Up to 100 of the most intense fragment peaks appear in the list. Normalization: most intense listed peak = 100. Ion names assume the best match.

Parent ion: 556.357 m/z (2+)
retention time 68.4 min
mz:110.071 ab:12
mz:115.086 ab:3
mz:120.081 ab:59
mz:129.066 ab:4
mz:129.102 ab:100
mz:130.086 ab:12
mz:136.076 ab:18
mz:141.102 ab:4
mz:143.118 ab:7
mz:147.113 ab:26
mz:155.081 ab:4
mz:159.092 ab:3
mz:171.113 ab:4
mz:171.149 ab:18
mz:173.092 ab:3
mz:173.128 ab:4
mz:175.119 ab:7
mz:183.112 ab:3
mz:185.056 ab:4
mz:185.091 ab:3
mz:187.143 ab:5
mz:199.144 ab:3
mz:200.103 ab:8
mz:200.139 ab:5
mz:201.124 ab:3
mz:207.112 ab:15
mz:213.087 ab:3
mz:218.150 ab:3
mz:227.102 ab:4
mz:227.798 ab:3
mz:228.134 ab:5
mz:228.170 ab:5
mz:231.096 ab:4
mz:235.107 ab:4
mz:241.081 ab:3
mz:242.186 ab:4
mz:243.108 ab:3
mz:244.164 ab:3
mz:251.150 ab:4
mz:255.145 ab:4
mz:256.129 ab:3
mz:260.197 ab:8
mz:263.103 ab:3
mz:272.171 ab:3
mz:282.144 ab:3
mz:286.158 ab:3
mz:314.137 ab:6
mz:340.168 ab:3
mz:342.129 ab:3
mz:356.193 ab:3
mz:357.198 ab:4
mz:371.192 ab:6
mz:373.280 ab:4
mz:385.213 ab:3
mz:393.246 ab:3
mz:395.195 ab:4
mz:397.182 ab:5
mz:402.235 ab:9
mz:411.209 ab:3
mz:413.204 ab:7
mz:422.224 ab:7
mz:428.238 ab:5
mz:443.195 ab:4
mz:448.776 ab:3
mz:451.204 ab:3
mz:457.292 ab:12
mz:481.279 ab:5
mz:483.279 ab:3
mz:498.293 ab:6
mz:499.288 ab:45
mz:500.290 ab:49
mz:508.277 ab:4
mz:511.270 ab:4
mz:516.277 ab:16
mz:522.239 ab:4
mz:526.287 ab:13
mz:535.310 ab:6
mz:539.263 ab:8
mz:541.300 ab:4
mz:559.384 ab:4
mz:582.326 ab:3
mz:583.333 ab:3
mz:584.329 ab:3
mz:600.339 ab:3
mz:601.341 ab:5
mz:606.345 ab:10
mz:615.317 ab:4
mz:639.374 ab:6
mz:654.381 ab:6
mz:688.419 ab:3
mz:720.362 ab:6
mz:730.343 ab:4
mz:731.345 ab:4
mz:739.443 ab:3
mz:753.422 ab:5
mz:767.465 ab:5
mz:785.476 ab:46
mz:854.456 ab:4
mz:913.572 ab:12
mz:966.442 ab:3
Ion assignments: y1 +K 147.113 | y2 +I 260.197 | y3 +L 373.280 | y5 +SV 559.384 | y6 +E 688.419 | y7 +P 785.476 | y7 2+ 393.246 | y8 +K 913.572 | y8 2+ 457.292 | b2 +VV 199.144 | y1-H2O 129.102 | y1-NH3 130.086 | y2-H2O 242.186 | y7-H2O 767.465 | y8-NH3 2+ 448.776 | a2 171.149
Top candidate: VVKPESVLIK, probability 0.99
Modified residues: none | Theoretical neutral mass: 1110.7012 Da | Intensity explained: 32% | Protein match: Symplekin (Sympk, Q80X82) | Position in protein: 481-490 | Precursor neutral mass: 1110.699 Da | Residues whose order the peaks leave open: S6-V7

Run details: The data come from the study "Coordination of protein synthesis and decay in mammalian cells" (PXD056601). Organism: Mus musculus. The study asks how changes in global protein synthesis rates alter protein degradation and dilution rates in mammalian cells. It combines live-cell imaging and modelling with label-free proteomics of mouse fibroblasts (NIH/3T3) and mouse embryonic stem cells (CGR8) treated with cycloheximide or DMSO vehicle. Digestion protease: trypsin. Measured on Orbitrap Exploris 480 (HCD).